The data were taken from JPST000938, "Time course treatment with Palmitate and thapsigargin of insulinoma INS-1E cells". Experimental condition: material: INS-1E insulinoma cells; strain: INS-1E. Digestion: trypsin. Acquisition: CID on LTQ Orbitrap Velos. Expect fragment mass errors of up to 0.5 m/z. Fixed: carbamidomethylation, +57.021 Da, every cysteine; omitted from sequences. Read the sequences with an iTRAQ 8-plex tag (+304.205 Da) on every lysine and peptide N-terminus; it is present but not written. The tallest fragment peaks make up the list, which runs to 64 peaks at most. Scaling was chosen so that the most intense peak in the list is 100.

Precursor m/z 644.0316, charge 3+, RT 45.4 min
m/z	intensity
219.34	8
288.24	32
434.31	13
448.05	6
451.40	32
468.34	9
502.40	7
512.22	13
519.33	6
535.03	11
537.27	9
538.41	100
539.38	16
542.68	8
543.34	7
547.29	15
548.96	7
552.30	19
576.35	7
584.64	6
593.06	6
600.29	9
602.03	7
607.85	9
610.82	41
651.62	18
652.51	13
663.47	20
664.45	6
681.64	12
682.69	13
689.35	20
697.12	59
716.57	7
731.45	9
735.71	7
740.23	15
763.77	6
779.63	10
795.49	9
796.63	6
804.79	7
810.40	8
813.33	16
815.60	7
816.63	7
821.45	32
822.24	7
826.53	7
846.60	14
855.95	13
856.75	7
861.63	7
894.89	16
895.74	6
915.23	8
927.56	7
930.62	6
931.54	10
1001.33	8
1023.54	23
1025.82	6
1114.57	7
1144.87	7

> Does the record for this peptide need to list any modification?
Yes, record oxidation on M4.

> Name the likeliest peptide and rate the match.
EITM[Oxidation]VEQQISK
Estimated confidence: very high

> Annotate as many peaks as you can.
b_1 (434.31), b_5(2+) (448.05), y_1 (451.40), b_6(2+) (512.22), y_2 (538.41), y_2 iso1 (539.38), b_2 (547.29), b_7(2+) (576.35), y_3 (651.62), b_9(2+) (697.12), b_10-18(2+) (731.45), y_4 (779.63), b_4 (795.49), b_4 iso1 (796.63), b_6 (1023.54)

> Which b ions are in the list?
b1, b2, b4, b5, b6, b7 and b9.

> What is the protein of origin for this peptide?
Nuclear receptor co-repressor 2 (Ncor2, A0A0G2JU91, Rattus norvegicus), residues 182 to 192.

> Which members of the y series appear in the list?
y1, y2, y3 and y4.